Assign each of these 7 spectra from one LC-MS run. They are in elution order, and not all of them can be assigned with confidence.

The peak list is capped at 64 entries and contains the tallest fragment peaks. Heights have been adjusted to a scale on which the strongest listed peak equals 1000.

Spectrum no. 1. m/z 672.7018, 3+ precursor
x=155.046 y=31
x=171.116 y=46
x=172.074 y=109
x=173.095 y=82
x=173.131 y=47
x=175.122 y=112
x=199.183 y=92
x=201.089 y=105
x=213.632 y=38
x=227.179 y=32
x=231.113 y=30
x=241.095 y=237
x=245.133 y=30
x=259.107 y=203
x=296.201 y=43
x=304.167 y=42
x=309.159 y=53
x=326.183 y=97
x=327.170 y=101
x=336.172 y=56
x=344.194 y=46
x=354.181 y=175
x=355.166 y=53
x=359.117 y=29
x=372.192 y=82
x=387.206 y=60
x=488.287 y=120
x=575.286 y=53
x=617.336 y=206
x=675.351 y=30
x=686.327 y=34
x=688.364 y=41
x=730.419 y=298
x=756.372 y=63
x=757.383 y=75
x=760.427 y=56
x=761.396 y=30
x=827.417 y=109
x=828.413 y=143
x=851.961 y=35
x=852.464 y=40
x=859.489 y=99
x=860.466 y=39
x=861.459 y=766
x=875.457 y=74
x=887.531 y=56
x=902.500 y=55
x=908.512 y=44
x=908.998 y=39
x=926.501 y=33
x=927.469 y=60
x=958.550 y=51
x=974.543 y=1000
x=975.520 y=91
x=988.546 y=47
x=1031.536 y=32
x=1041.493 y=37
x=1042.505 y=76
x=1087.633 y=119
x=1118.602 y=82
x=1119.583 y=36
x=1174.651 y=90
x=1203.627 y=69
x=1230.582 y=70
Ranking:
#1 AELGTDLLSQLSLEDQKR (prob. 90%)
Peak identities:
x=155.046 y=31 [?]
x=171.116 y=46 [?]
x=172.074 y=109 [?]
x=173.095 y=82 [a2]
x=173.131 y=47 [?]
x=175.122 y=112 [y1]
x=199.183 y=92 [?]
x=201.089 y=105 [b2]
x=213.632 y=38 [?]
x=227.179 y=32 [?]
x=231.113 y=30 [?]
x=241.095 y=237 [?]
x=245.133 y=30 [?]
x=259.107 y=203 [?]
x=296.201 y=43 [?]
x=304.167 y=42 [?]
x=309.159 y=53 [?]
x=326.183 y=97 [?]
x=327.170 y=101 [?]
x=336.172 y=56 [?]
x=344.194 y=46 [?]
x=354.181 y=175 [?]
x=355.166 y=53 [?]
x=359.117 y=29 [?]
x=372.192 y=82 [?]
x=387.206 y=60 [?]
x=488.287 y=120 [?]
x=575.286 y=53 [?]
x=617.336 y=206 [?]
x=675.351 y=30 [y5]
x=686.327 y=34 [?]
x=688.364 y=41 [?]
x=730.419 y=298 [?]
x=756.372 y=63 [?]
x=757.383 y=75 [?]
x=760.427 y=56 [?]
x=761.396 y=30 [?]
x=827.417 y=109 [?]
x=828.413 y=143 [?]
x=851.961 y=35 [y15^2]
x=852.464 y=40 [y15^2 isotope]
x=859.489 y=99 [?]
x=860.466 y=39 [?]
x=861.459 y=766 [?]
x=875.457 y=74 [y7]
x=887.531 y=56 [?]
x=902.500 y=55 [?]
x=908.512 y=44 [y16^2]
x=908.998 y=39 [?]
x=926.501 y=33 [?]
x=927.469 y=60 [?]
x=958.550 y=51 [?]
x=974.543 y=1000 [?]
x=975.520 y=91 [?]
x=988.546 y=47 [y8]
x=1031.536 y=32 [?]
x=1041.493 y=37 [?]
x=1042.505 y=76 [?]
x=1087.633 y=119 [?]
x=1118.602 y=82 [?]
x=1119.583 y=36 [?]
x=1174.651 y=90 [?]
x=1203.627 y=69 [y10]
x=1230.582 y=70 [?]
Apparently also in the isolation window: GNSIIMLEALER, charge 2, m/z 673.37; its peaks: 172.074 b2 | 259.107 b3 | 304.167 y2 | 372.192 b4 | 488.287 y4 | 617.336 y5 | 730.419 y6 | 861.459 y7 | 974.543 y8 | 1087.633 y9

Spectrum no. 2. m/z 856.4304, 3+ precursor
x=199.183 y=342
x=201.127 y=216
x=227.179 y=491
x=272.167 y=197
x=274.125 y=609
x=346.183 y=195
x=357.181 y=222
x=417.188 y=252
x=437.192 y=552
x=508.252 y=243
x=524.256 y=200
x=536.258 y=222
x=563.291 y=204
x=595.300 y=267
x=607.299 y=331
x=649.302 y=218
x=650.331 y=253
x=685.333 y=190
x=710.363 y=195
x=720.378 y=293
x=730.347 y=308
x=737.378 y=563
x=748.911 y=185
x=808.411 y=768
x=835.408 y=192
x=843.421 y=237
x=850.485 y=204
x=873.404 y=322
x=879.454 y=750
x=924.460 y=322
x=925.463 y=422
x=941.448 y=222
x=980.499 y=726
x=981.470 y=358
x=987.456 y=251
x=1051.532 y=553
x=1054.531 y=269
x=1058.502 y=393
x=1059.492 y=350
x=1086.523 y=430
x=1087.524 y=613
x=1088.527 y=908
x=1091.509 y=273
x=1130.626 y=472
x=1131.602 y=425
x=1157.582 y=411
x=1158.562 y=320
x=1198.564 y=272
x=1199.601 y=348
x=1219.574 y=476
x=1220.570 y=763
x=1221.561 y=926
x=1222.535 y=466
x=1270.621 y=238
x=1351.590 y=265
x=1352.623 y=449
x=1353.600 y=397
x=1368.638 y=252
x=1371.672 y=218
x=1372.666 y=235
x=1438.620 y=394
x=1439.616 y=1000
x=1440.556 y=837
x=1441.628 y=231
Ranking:
#1 EFASHLQQLQDALNELTEEHSK (prob. 90%)
Peak identities:
x=199.183 y=342 [?]
x=201.127 y=216 [?]
x=227.179 y=491 [?]
x=272.167 y=197 [?]
x=274.125 y=609 [?]
x=346.183 y=195 [?]
x=357.181 y=222 [?]
x=417.188 y=252 [?]
x=437.192 y=552 [?]
x=508.252 y=243 [?]
x=524.256 y=200 [?]
x=536.258 y=222 [?]
x=563.291 y=204 [?]
x=595.300 y=267 [?]
x=607.299 y=331 [?]
x=649.302 y=218 [b11^2]
x=650.331 y=253 [?]
x=685.333 y=190 [b6]
x=710.363 y=195 [?]
x=720.378 y=293 [?]
x=730.347 y=308 [y6]
x=737.378 y=563 [?]
x=748.911 y=185 [?]
x=808.411 y=768 [?]
x=835.408 y=192 [?]
x=843.421 y=237 [y7]
x=850.485 y=204 [?]
x=873.404 y=322 [?]
x=879.454 y=750 [?]
x=924.460 y=322 [?]
x=925.463 y=422 [?]
x=941.448 y=222 [b8]
x=980.499 y=726 [?]
x=981.470 y=358 [?]
x=987.456 y=251 [?]
x=1051.532 y=553 [?]
x=1054.531 y=269 [b9]
x=1058.502 y=393 [y18-NH3^2]
x=1059.492 y=350 [?]
x=1086.523 y=430 [y9]
x=1087.524 y=613 [?]
x=1088.527 y=908 [?]
x=1091.509 y=273 [?]
x=1130.626 y=472 [?]
x=1131.602 y=425 [?]
x=1157.582 y=411 [?]
x=1158.562 y=320 [b20-H2O^2]
x=1198.564 y=272 [?]
x=1199.601 y=348 [y10]
x=1219.574 y=476 [?]
x=1220.570 y=763 [?]
x=1221.561 y=926 [?]
x=1222.535 y=466 [?]
x=1270.621 y=238 [y11]
x=1351.590 y=265 [?]
x=1352.623 y=449 [?]
x=1353.600 y=397 [?]
x=1368.638 y=252 [b12]
x=1371.672 y=218 [?]
x=1372.666 y=235 [?]
x=1438.620 y=394 [?]
x=1439.616 y=1000 [?]
x=1440.556 y=837 [?]
x=1441.628 y=231 [?]
Apparently also in the isolation window: LC(cam)YVALDFEQEM(ox)ATAASSSSLEK, charge 3, m/z 856.07; its peaks: 274.125 b2 | 536.258 b4 | 650.331 y6 | 720.378 b6 | 808.411 y8 | 1051.532 y11 | 1198.564 y12

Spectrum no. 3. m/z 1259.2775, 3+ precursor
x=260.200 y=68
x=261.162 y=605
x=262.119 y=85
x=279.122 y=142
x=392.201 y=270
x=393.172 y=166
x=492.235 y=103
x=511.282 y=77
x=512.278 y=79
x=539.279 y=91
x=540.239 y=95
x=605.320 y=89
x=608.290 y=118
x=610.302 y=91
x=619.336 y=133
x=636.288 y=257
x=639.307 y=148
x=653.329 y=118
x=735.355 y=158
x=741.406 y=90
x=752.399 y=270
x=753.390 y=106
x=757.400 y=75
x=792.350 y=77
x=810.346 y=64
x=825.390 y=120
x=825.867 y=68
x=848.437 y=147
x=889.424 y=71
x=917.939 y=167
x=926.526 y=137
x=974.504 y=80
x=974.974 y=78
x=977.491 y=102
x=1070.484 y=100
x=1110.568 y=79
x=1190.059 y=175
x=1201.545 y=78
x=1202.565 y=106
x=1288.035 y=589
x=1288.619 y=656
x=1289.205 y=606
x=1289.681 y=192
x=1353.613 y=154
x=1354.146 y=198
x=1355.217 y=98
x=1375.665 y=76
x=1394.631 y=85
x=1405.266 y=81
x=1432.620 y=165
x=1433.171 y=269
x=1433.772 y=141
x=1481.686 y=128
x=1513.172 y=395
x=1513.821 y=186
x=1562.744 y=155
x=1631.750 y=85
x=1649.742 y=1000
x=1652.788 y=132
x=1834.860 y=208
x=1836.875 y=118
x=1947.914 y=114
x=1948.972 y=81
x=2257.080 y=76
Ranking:
#1 IFMFNVC(cam)GTMPVC(cam)GTILGKPASGC(cam)EAETQTEELK (prob. 90%)
Peak identities:
x=260.200 y=68 [y2]
x=261.162 y=605 [b2]
x=262.119 y=85 [?]
x=279.122 y=142 [?]
x=392.201 y=270 [b3]
x=393.172 y=166 [?]
x=492.235 y=103 [?]
x=511.282 y=77 [?]
x=512.278 y=79 [?]
x=539.279 y=91 [b4]
x=540.239 y=95 [?]
x=605.320 y=89 [?]
x=608.290 y=118 [?]
x=610.302 y=91 [?]
x=619.336 y=133 [y5]
x=636.288 y=257 [b5-NH3]
x=639.307 y=148 [?]
x=653.329 y=118 [b5]
x=735.355 y=158 [b6-NH3]
x=741.406 y=90 [?]
x=752.399 y=270 [b6]
x=753.390 y=106 [?]
x=757.400 y=75 [?]
x=792.350 y=77 [?]
x=810.346 y=64 [?]
x=825.390 y=120 [y15^2]
x=825.867 y=68 [?]
x=848.437 y=147 [y7]
x=889.424 y=71 [y16^2]
x=917.939 y=167 [y17^2]
x=926.526 y=137 [?]
x=974.504 y=80 [?]
x=974.974 y=78 [?]
x=977.491 y=102 [y8]
x=1070.484 y=100 [b9]
x=1110.568 y=79 [?]
x=1190.059 y=175 [y22^2]
x=1201.545 y=78 [b10]
x=1202.565 y=106 [?]
x=1288.035 y=589 [?]
x=1288.619 y=656 [?]
x=1289.205 y=606 [?]
x=1289.681 y=192 [?]
x=1353.613 y=154 [?]
x=1354.146 y=198 [?]
x=1355.217 y=98 [?]
x=1375.665 y=76 [?]
x=1394.631 y=85 [y12]
x=1405.266 y=81 [?]
x=1432.620 y=165 [?]
x=1433.171 y=269 [?]
x=1433.772 y=141 [?]
x=1481.686 y=128 [?]
x=1513.172 y=395 [?]
x=1513.821 y=186 [?]
x=1562.744 y=155 [?]
x=1631.750 y=85 [y15-H2O]
x=1649.742 y=1000 [y15]
x=1652.788 y=132 [?]
x=1834.860 y=208 [y17]
x=1836.875 y=118 [?]
x=1947.914 y=114 [y18]
x=1948.972 y=81 [?]
x=2257.080 y=76 [?]

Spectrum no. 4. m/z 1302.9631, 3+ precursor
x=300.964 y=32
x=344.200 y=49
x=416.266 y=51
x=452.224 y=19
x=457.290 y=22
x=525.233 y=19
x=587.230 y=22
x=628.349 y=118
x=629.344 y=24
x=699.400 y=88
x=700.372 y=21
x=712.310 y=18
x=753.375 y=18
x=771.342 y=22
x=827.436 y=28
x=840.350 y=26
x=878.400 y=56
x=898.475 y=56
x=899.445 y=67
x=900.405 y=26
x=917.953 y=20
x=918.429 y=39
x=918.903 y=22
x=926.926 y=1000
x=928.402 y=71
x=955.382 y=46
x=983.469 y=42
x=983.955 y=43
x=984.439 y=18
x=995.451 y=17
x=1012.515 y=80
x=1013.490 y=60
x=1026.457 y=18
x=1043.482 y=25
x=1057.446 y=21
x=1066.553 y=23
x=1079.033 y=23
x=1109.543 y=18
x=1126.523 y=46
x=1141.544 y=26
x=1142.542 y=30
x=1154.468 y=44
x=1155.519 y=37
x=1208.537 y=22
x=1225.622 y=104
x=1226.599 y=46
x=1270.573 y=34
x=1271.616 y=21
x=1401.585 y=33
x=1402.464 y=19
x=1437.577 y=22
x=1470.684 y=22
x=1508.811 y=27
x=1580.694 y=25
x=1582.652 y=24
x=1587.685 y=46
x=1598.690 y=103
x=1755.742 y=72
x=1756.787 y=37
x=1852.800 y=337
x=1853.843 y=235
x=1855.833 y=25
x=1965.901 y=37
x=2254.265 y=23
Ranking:
#1 VEEADGGLQINVDEEPFVLPPAGEMEQDAQAPDLQR (prob. 90%)
Peak identities:
x=300.964 y=32 [?]
x=344.200 y=49 [?]
x=416.266 y=51 [y3]
x=452.224 y=19 [?]
x=457.290 y=22 [?]
x=525.233 y=19 [?]
x=587.230 y=22 [?]
x=628.349 y=118 [y5]
x=629.344 y=24 [?]
x=699.400 y=88 [?]
x=700.372 y=21 [?]
x=712.310 y=18 [?]
x=753.375 y=18 [?]
x=771.342 y=22 [b8]
x=827.436 y=28 [y7]
x=840.350 y=26 [?]
x=878.400 y=56 [y16^2]
x=898.475 y=56 [y8]
x=899.445 y=67 [?]
x=900.405 y=26 [?]
x=917.953 y=20 [?]
x=918.429 y=39 [y17-NH3^2]
x=918.903 y=22 [?]
x=926.926 y=1000 [y17^2]
x=928.402 y=71 [?]
x=955.382 y=46 [?]
x=983.469 y=42 [y18^2]
x=983.955 y=43 [?]
x=984.439 y=18 [?]
x=995.451 y=17 [b10-NH3]
x=1012.515 y=80 [b10]
x=1013.490 y=60 [y9]
x=1026.457 y=18 [?]
x=1043.482 y=25 [?]
x=1057.446 y=21 [?]
x=1066.553 y=23 [?]
x=1079.033 y=23 [?]
x=1109.543 y=18 [?]
x=1126.523 y=46 [b11]
x=1141.544 y=26 [y10]
x=1142.542 y=30 [y10 isotope]
x=1154.468 y=44 [?]
x=1155.519 y=37 [?]
x=1208.537 y=22 [?]
x=1225.622 y=104 [b12]
x=1226.599 y=46 [?]
x=1270.573 y=34 [?]
x=1271.616 y=21 [?]
x=1401.585 y=33 [?]
x=1402.464 y=19 [?]
x=1437.577 y=22 [?]
x=1470.684 y=22 [?]
x=1508.811 y=27 [?]
x=1580.694 y=25 [b15-H2O]
x=1582.652 y=24 [?]
x=1587.685 y=46 [y14]
x=1598.690 y=103 [b15]
x=1755.742 y=72 [?]
x=1756.787 y=37 [?]
x=1852.800 y=337 [?]
x=1853.843 y=235 [?]
x=1855.833 y=25 [?]
x=1965.901 y=37 [y18]
x=2254.265 y=23 [?]

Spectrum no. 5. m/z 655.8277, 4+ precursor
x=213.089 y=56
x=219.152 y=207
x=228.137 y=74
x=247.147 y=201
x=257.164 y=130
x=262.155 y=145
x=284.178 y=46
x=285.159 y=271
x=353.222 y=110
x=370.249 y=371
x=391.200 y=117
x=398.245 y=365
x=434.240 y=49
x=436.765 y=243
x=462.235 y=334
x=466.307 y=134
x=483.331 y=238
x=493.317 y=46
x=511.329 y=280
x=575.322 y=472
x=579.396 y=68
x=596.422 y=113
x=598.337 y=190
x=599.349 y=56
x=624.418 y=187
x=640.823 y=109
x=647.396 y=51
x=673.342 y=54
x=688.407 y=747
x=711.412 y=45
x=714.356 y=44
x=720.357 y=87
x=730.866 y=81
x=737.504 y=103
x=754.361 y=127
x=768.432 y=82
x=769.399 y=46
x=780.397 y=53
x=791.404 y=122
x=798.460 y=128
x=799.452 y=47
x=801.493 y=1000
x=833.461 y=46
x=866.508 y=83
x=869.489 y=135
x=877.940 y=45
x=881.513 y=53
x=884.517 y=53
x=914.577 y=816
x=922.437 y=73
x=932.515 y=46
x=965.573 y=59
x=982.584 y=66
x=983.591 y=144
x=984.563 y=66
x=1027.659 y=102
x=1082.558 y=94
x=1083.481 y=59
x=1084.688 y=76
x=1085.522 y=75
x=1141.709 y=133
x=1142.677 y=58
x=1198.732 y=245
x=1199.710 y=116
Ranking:
#1 FVIPDFM(ox)SFTSHIDELYESAKK (prob. 60%)
Peak identities:
x=213.089 y=56 [?]
x=219.152 y=207 [a2]
x=228.137 y=74 [?]
x=247.147 y=201 [b2]
x=257.164 y=130 [?]
x=262.155 y=145 [?]
x=284.178 y=46 [?]
x=285.159 y=271 [?]
x=353.222 y=110 [?]
x=370.249 y=371 [?]
x=391.200 y=117 [?]
x=398.245 y=365 [?]
x=434.240 y=49 [?]
x=436.765 y=243 [?]
x=462.235 y=334 [?]
x=466.307 y=134 [?]
x=483.331 y=238 [?]
x=493.317 y=46 [?]
x=511.329 y=280 [?]
x=575.322 y=472 [?]
x=579.396 y=68 [?]
x=596.422 y=113 [?]
x=598.337 y=190 [?]
x=599.349 y=56 [?]
x=624.418 y=187 [?]
x=640.823 y=109 [?]
x=647.396 y=51 [?]
x=673.342 y=54 [?]
x=688.407 y=747 [?]
x=711.412 y=45 [?]
x=714.356 y=44 [?]
x=720.357 y=87 [?]
x=730.866 y=81 [?]
x=737.504 y=103 [?]
x=754.361 y=127 [y19^3]
x=768.432 y=82 [?]
x=769.399 y=46 [?]
x=780.397 y=53 [?]
x=791.404 y=122 [?]
x=798.460 y=128 [?]
x=799.452 y=47 [?]
x=801.493 y=1000 [?]
x=833.461 y=46 [?]
x=866.508 y=83 [?]
x=869.489 y=135 [?]
x=877.940 y=45 [y15^2]
x=881.513 y=53 [?]
x=884.517 y=53 [?]
x=914.577 y=816 [?]
x=922.437 y=73 [?]
x=932.515 y=46 [?]
x=965.573 y=59 [?]
x=982.584 y=66 [?]
x=983.591 y=144 [?]
x=984.563 y=66 [?]
x=1027.659 y=102 [?]
x=1082.558 y=94 [y9]
x=1083.481 y=59 [?]
x=1084.688 y=76 [?]
x=1085.522 y=75 [?]
x=1141.709 y=133 [?]
x=1142.677 y=58 [?]
x=1198.732 y=245 [?]
x=1199.710 y=116 [?]

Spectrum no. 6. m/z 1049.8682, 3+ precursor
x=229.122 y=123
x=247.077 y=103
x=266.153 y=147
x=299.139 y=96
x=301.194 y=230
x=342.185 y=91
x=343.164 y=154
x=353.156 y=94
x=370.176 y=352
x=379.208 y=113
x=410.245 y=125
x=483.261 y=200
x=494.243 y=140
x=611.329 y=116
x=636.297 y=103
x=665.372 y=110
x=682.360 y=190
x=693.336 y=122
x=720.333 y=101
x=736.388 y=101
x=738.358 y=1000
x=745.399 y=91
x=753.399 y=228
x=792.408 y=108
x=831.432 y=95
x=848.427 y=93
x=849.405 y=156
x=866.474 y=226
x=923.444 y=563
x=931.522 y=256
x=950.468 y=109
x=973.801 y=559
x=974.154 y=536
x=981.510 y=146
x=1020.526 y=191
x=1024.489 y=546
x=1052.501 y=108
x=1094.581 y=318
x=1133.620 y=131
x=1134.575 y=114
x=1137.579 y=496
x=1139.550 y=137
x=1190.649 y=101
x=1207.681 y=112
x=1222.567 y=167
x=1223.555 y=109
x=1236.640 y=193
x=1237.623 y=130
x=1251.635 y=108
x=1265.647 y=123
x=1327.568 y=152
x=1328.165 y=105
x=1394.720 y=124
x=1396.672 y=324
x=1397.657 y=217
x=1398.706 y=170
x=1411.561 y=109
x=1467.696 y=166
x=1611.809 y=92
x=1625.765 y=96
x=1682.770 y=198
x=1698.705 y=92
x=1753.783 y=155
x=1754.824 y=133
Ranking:
#1 SNPAIQAAIDLTAGAAGGTAC(cam)VLTGQPFDTMK (prob. 99%)
Peak identities:
x=229.122 y=123 [int ID]
x=247.077 y=103 [?]
x=266.153 y=147 [?]
x=299.139 y=96 [b3]
x=301.194 y=230 [?]
x=342.185 y=91 [?]
x=343.164 y=154 [?]
x=353.156 y=94 [b4-NH3]
x=370.176 y=352 [b4]
x=379.208 y=113 [y3]
x=410.245 y=125 [int PAIQ]
x=483.261 y=200 [b5]
x=494.243 y=140 [?]
x=611.329 y=116 [b6]
x=636.297 y=103 [?]
x=665.372 y=110 [?]
x=682.360 y=190 [b7]
x=693.336 y=122 [?]
x=720.333 y=101 [y6-H2O]
x=736.388 y=101 [?]
x=738.358 y=1000 [y6]
x=745.399 y=91 [?]
x=753.399 y=228 [b8]
x=792.408 y=108 [?]
x=831.432 y=95 [?]
x=848.427 y=93 [?]
x=849.405 y=156 [y7-NH3]
x=866.474 y=226 [b9]
x=923.444 y=563 [y8]
x=931.522 y=256 [?]
x=950.468 y=109 [?]
x=973.801 y=559 [?]
x=974.154 y=536 [?]
x=981.510 y=146 [b10]
x=1020.526 y=191 [?]
x=1024.489 y=546 [y9]
x=1052.501 y=108 [?]
x=1094.581 y=318 [b11]
x=1133.620 y=131 [?]
x=1134.575 y=114 [?]
x=1137.579 y=496 [y10]
x=1139.550 y=137 [?]
x=1190.649 y=101 [?]
x=1207.681 y=112 [?]
x=1222.567 y=167 [?]
x=1223.555 y=109 [?]
x=1236.640 y=193 [y11]
x=1237.623 y=130 [?]
x=1251.635 y=108 [?]
x=1265.647 y=123 [?]
x=1327.568 y=152 [?]
x=1328.165 y=105 [?]
x=1394.720 y=124 [b15]
x=1396.672 y=324 [y12]
x=1397.657 y=217 [?]
x=1398.706 y=170 [?]
x=1411.561 y=109 [?]
x=1467.696 y=166 [y13]
x=1611.809 y=92 [?]
x=1625.765 y=96 [y15]
x=1682.770 y=198 [y16]
x=1698.705 y=92 [?]
x=1753.783 y=155 [?]
x=1754.824 y=133 [?]

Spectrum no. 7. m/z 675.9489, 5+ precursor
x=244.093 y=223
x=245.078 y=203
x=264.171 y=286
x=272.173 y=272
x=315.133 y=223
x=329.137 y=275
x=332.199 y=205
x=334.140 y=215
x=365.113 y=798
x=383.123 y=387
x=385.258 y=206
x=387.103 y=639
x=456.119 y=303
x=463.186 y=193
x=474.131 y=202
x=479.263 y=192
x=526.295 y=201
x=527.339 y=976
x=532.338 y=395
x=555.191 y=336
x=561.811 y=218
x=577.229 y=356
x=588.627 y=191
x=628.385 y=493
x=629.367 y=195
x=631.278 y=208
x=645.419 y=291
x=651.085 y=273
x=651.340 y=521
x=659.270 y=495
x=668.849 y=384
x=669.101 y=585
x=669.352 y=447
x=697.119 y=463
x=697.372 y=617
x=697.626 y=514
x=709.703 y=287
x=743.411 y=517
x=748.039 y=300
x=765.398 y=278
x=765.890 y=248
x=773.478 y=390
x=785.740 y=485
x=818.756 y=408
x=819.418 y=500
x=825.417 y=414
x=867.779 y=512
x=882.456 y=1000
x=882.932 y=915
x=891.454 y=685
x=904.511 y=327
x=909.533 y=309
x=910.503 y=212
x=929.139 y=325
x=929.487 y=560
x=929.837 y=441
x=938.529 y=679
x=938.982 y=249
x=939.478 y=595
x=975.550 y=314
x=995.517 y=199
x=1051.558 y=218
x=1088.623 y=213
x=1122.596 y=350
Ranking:
#1 EDC(cam)SVLAFVLDHLLPHTQNAEDKDTPALAR (prob. 90%)
Peak identities:
x=244.093 y=223 [?]
x=245.078 y=203 [b2]
x=264.171 y=286 [y5^2]
x=272.173 y=272 [?]
x=315.133 y=223 [int NAE]
x=329.137 y=275 [?]
x=332.199 y=205 [int LAF]
x=334.140 y=215 [?]
x=365.113 y=798 [?]
x=383.123 y=387 [?]
x=385.258 y=206 [?]
x=387.103 y=639 [b3-H2O]
x=456.119 y=303 [?]
x=463.186 y=193 [?]
x=474.131 y=202 [b4-H2O]
x=479.263 y=192 [int LDHL]
x=526.295 y=201 [?]
x=527.339 y=976 [y5]
x=532.338 y=395 [?]
x=555.191 y=336 [?]
x=561.811 y=218 [?]
x=577.229 y=356 [?]
x=588.627 y=191 [y16^3]
x=628.385 y=493 [y6]
x=629.367 y=195 [?]
x=631.278 y=208 [?]
x=645.419 y=291 [?]
x=651.085 y=273 [?]
x=651.340 y=521 [?]
x=659.270 y=495 [?]
x=668.849 y=384 [?]
x=669.101 y=585 [?]
x=669.352 y=447 [?]
x=697.119 y=463 [?]
x=697.372 y=617 [?]
x=697.626 y=514 [?]
x=709.703 y=287 [y19^3]
x=743.411 y=517 [y7]
x=748.039 y=300 [y20^3]
x=765.398 y=278 [?]
x=765.890 y=248 [?]
x=773.478 y=390 [?]
x=785.740 y=485 [y21^3]
x=818.756 y=408 [y22^3]
x=819.418 y=500 [?]
x=825.417 y=414 [?]
x=867.779 y=512 [y23^3]
x=882.456 y=1000 [?]
x=882.932 y=915 [?]
x=891.454 y=685 [y24^3]
x=904.511 y=327 [?]
x=909.533 y=309 [?]
x=910.503 y=212 [?]
x=929.139 y=325 [?]
x=929.487 y=560 [?]
x=929.837 y=441 [?]
x=938.529 y=679 [?]
x=938.982 y=249 [y17^2]
x=939.478 y=595 [?]
x=975.550 y=314 [?]
x=995.517 y=199 [y18^2]
x=1051.558 y=218 [?]
x=1088.623 y=213 [?]
x=1122.596 y=350 [?]

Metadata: Sample from Homo sapiens. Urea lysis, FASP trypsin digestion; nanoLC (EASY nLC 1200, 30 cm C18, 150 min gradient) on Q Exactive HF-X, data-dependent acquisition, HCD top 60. The sample: strain: HK-2; material: cells. The proteins were cleaved with trypsin. Fragmentation was carried out by HCD.